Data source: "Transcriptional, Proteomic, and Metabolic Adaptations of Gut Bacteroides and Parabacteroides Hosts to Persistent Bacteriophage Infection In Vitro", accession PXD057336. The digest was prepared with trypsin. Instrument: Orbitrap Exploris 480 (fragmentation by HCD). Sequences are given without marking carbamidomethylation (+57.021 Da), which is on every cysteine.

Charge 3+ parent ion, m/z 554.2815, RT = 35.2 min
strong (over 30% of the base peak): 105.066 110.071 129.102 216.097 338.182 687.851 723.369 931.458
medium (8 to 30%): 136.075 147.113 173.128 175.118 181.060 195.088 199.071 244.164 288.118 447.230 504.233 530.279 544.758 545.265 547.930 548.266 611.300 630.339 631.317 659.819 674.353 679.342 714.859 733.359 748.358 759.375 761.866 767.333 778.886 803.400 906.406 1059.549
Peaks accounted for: y1 = 175.12, b2-NH3 = 199.07, b2 = 216.10, int. ADT = 288.12, y4 = 447.23, y9++ = 530.28, y11++ = 630.34, y6 = 674.35, y12-NH3++ = 679.34, y12++ = 687.85, y13-NH3++ = 714.86, y13++ = 723.37, y14-NH3++ = 778.89, y7 = 803.40, y8 = 931.46, y9 = 1059.55
Top candidate: SQADTVKQENLNSAR
Certainty: confident, 99%
Cleavages seen: 9 of 14; Neutral mass: 1659.823 Da